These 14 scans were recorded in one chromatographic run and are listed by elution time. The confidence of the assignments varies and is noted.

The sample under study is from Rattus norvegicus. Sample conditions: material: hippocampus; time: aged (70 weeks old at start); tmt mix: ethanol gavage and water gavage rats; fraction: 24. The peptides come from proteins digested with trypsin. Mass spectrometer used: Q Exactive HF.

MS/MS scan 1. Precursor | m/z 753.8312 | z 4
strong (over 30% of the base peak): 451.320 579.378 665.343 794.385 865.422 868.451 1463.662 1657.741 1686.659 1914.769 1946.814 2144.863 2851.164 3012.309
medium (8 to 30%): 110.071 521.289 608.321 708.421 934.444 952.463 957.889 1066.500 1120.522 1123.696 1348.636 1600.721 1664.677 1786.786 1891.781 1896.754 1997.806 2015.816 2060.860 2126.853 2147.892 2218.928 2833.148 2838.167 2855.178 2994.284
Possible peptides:
* [TMTpro]-TDSGEASNC[Carbamidomethyl]EGHDLDTEC[Carbamidomethyl]EQK[TMTpro] + a sodium ion in place of a proton (+21.982 Da) (site open): 90%
Neutral mass: 3011.296 Da
Fragment annotation: 451.320 is y1; 579.378 is y2; 708.421 is y3; 868.451 is y4; 1348.636 is y8; 1463.662 is y9; 1600.721 is y10; 1657.741 is y11; 1786.786 is y12; 1946.814 is y13; 2060.860 is y14; 2147.892 is y15; 2218.928 is y16; 521.289 is b2; 608.321 is b3; 665.343 is b4; 794.385 is b5; 865.422 is b6; 952.463 is b7; 1066.500 is b8; 1664.677 is b13; 1914.769 is b15; 957.889 is b15^2; 2015.816 is b16; 2144.863 is b17; 934.444 is b7-H2O; 1896.754 is b15-H2O; 1997.806 is b16-H2O; 2126.853 is b17-H2O; 3012.309 is precursor; 110.071 is Imm-H

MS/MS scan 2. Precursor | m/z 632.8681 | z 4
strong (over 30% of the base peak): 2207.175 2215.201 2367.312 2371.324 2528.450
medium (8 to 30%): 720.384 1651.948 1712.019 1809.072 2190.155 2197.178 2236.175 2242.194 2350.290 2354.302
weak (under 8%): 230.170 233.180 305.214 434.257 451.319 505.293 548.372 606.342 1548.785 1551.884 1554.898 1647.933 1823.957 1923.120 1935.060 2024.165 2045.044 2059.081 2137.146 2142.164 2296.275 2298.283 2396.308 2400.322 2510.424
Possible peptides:
* [TMTpro]-EATNPPIIQEEK[TMTpro]PK[TMTpro] with a sodium ion in place of a proton (+21.982 Da); the site is not settled: 40%
Neutral mass: 2527.443 Da
Fragment annotation: 451.319 is y1; 548.372 is y2; 1712.019 is y9; 1809.072 is y10; 1923.120 is y11; 2024.165 is y12; 434.257 is b1; 505.293 is b2; 606.342 is b3; 720.384 is b4; 1548.785 is b11; 2528.450 is precursor; 305.214 is cleaved tag

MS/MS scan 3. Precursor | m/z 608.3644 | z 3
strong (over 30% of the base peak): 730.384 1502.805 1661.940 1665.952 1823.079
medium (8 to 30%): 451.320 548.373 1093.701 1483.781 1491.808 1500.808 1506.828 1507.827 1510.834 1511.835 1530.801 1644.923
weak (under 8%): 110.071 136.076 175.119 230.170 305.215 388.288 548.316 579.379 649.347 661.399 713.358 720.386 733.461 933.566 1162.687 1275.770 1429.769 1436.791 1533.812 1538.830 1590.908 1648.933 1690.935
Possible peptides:
* [TMTpro]-GWIK[TMTpro]PGLGSGSR: 75%
Neutral mass: 1822.071 Da
Fragment annotation: 175.119 is y1; 730.384 is y8; 1162.687 is y9; 1275.770 is y10; 548.316 is b2; 661.399 is b3; 1093.701 is b4; 713.358 is y8-NH3; 1823.079 is precursor; 305.215 is cleaved tag

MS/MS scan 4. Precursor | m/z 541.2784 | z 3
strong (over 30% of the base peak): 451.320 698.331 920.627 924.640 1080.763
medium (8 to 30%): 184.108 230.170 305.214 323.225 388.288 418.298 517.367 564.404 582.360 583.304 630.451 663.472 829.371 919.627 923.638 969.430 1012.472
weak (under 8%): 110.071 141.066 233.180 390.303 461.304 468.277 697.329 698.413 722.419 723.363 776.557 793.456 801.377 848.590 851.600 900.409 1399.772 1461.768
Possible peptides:
* [TMTpro]-YDDMAS[Dehydrated]AMK[TMTpro]: 90%
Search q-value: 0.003; Species: Rattus norvegicus; Neutral mass: 1620.813 Da
Fragment annotation: 451.320 is y1; 582.360 is y2; 722.419 is y4; 793.456 is y5; 468.277 is b1; 583.304 is b2; 698.331 is b3; 829.371 is b4; 900.409 is b5; 969.430 is b6; 801.377 is a4; 305.214 is cleaved tag

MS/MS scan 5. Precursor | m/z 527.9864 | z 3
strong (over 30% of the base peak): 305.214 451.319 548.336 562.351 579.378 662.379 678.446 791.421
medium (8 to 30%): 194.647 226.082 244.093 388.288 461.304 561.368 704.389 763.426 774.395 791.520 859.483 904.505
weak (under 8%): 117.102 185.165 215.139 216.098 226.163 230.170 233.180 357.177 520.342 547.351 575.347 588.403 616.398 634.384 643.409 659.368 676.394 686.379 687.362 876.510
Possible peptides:
* DK[TMTpro]NELVQK[TMTpro]: 99%
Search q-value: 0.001; Species: Rattus norvegicus; Neutral mass: 1580.937 Da
Fragment annotation: 451.319 is y1; 226.163 is y1^2; 579.378 is y2; 678.446 is y3; 548.336 is b2; 662.379 is b3; 791.421 is b4; 904.505 is b5; 561.368 is y2-H2O; 562.351 is y2-NH3; 774.395 is b4-NH3; 520.342 is a2; 634.384 is a3; 763.426 is a4; 876.510 is a5; 216.098 is int(NE-CO); 226.082 is int(NE-H2O); 244.093 is int(NE); 357.177 is int(NEL); 547.351 is int(K[TMTpro]N); 676.394 is int(K[TMTpro]NE); 305.214 is cleaved tag

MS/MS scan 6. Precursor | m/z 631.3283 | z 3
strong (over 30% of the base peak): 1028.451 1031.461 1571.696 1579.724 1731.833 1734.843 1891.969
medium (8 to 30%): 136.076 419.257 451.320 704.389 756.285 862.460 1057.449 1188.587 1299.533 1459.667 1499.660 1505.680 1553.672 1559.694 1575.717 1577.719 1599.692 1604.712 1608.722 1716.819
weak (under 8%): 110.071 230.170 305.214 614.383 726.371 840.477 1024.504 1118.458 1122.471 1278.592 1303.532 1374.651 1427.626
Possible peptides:
* [TMTpro]-NVADYYPEYK[TMTpro] with a sodium ion in place of a proton (+21.982 Da); the site is not settled: 40%
Neutral mass: 1890.963 Da
Fragment annotation: 451.320 is y1; 614.383 is y2; 840.477 is y4; 1374.651 is y8; 419.257 is b1; 726.371 is b4; 1278.592 is b8; 1891.969 is precursor; 136.076 is Imm-Y; 305.214 is cleaved tag

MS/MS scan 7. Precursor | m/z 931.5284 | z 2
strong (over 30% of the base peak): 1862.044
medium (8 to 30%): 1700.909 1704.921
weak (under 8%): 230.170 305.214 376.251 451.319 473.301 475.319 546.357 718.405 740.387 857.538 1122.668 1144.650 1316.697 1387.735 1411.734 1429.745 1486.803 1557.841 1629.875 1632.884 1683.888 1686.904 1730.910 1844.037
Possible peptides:
* [TMTpro]-AVAGDASESALLK[TMTpro], carrying a sodium ion in place of a proton (+21.982 Da) at an undetermined site: 40%
Neutral mass: 1861.042 Da
Fragment annotation: 451.319 is y1; 1144.650 is y8; 1316.697 is y10; 1387.735 is y11; 1486.803 is y12; 376.251 is b1; 475.319 is b2; 546.357 is b3; 718.405 is b5; 1411.734 is b12; 1862.044 is precursor; 305.214 is cleaved tag

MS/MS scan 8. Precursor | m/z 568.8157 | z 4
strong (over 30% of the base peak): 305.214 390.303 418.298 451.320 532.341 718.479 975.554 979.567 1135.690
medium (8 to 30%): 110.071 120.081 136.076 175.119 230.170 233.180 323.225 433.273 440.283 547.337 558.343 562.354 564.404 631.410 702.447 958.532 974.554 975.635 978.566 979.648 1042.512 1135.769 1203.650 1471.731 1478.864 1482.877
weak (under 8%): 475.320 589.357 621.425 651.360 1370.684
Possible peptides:
* [TMTpro]-QVVAVTGDGTNDGPALK[TMTpro] with a sodium ion in place of a proton (+21.982 Da) (unlocalised): 90%
Neutral mass: 2271.234 Da
Fragment annotation: 451.320 is y1; 564.404 is y2; 1370.684 is y11; 1471.731 is y12; 433.273 is b1; 532.341 is b2; 631.410 is b3; 702.447 is b4; 305.214 is cleaved tag

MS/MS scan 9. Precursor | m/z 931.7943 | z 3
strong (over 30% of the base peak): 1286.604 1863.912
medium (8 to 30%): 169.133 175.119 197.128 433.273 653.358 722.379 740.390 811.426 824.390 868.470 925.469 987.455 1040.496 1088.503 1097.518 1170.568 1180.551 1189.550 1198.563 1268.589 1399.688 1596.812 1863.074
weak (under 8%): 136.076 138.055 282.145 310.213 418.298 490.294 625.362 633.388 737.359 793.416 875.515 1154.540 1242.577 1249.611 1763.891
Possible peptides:
* [TMTpro]-QGYSANN[Deamidated]GTPVLPTTYSSSMSGIR: 99%
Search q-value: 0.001; Species: Rattus norvegicus; Neutral mass: 2792.361 Da
Fragment annotation: 175.119 is y1; 737.359 is y7; 824.390 is y8; 987.455 is y9; 1088.503 is y10; 1189.550 is y11; 1286.604 is y12; 1399.688 is y13; 433.273 is b1; 490.294 is b2; 653.358 is b3; 740.390 is b4; 811.426 is b5; 925.469 is b6; 1040.496 is b7; 1097.518 is b8; 1198.563 is b9; 1268.589 is y12-H2O; 722.379 is b4-H2O; 793.416 is b5-H2O; 1180.551 is b9-H2O; 625.362 is a3; 1170.568 is a9; 169.133 is int(PV-CO); 197.128 is int(PV); 310.213 is int(PVL); 136.076 is Imm-Y

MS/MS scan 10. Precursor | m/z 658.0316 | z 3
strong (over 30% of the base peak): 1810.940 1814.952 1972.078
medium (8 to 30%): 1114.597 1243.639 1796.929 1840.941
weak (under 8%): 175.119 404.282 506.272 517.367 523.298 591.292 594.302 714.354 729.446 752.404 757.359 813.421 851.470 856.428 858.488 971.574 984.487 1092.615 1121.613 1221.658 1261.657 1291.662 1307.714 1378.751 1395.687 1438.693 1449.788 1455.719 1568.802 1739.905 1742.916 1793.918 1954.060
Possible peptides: no confident match
Neutral mass: 1971.073 Da

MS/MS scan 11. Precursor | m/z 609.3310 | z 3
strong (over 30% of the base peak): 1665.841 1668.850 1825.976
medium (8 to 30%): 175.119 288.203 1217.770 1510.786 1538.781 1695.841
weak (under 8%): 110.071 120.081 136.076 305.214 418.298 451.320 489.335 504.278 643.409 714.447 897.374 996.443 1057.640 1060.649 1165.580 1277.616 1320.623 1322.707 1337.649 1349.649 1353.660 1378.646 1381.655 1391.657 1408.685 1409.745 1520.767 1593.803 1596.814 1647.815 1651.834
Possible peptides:
* [TMTpro]-IAPGAVVC[Carbamidomethyl]VESEIR and a sodium ion in place of a proton (+21.982 Da), position not fixed by the fragments: 90%
Neutral mass: 1824.971 Da
Fragment annotation: 175.119 is y1; 288.203 is y2; 504.278 is y4; 1337.649 is y12; 1408.685 is y13; 418.298 is b1; 489.335 is b2; 643.409 is b4; 714.447 is b5; 1322.707 is b10; 1409.745 is b11; 1538.781 is b12; 897.374 is y7-NH3; 996.443 is y8-NH3; 1320.623 is y12-NH3; 1391.657 is y13-NH3; 1520.767 is b12-H2O; 1510.786 is a12; 1825.976 is precursor; 305.214 is cleaved tag

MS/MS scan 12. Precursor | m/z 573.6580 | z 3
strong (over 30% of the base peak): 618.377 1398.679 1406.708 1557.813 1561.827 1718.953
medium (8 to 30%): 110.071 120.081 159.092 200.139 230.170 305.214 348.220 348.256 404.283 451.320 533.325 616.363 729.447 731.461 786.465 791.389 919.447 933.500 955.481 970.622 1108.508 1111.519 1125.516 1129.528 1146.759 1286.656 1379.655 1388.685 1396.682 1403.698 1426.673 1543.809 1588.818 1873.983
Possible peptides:
* [TMTpro]-VEVWDVVDK[TMTpro] with a sodium ion in place of a proton (+21.982 Da); the site is not settled: 40%
Neutral mass: 1717.952 Da
Fragment annotation: 451.320 is y1; 404.283 is b1; 533.325 is b2; 955.481 is b5; 1718.953 is precursor; 159.092 is Imm-W; 305.214 is cleaved tag

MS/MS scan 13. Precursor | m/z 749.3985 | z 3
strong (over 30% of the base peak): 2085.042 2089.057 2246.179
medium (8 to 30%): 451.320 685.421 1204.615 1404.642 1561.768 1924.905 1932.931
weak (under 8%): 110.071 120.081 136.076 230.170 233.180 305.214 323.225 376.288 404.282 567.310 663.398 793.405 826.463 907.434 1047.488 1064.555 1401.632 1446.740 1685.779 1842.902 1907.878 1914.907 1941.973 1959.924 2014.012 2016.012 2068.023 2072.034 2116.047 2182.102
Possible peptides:
* [TMTpro]-VTSAYLQDIEDAYK[TMTpro] plus a sodium ion in place of a proton (+21.982 Da), site not determined: 90%
Neutral mass: 2245.174 Da
Fragment annotation: 451.320 is y1; 685.421 is y3; 1842.902 is y13; 404.282 is b1; 663.398 is b4; 826.463 is b5; 1204.615 is b8; 1446.740 is b10; 1561.768 is b11; 376.288 is a1; 2246.179 is precursor; 136.076 is Imm-Y; 305.214 is cleaved tag

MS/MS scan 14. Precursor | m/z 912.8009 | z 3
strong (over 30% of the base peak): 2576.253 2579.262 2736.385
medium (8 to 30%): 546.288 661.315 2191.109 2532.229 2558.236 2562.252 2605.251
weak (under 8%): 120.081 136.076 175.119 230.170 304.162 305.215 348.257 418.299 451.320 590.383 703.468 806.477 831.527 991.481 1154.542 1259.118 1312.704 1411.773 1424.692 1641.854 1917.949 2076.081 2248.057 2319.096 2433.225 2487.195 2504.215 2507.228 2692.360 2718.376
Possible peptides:
* [TMTpro]-IATIQQTTEVFTSTLDDLEER, carrying a sodium ion in place of a proton (+21.982 Da) at an undetermined site: 90%
Species: Rattus norvegicus; Neutral mass: 2735.381 Da
Fragment annotation: 175.119 is y1; 304.162 is y2; 546.288 is y4; 661.315 is y5; 1424.692 is y12; 2248.057 is y19; 2319.096 is y20; 418.299 is b1; 590.383 is b3; 703.468 is b4; 831.527 is b5; 1312.704 is b9; 1411.773 is b10; 2076.081 is b16; 2191.109 is b17; 2433.225 is b19; 2736.385 is precursor; 120.081 is Imm-F; 305.215 is cleaved tag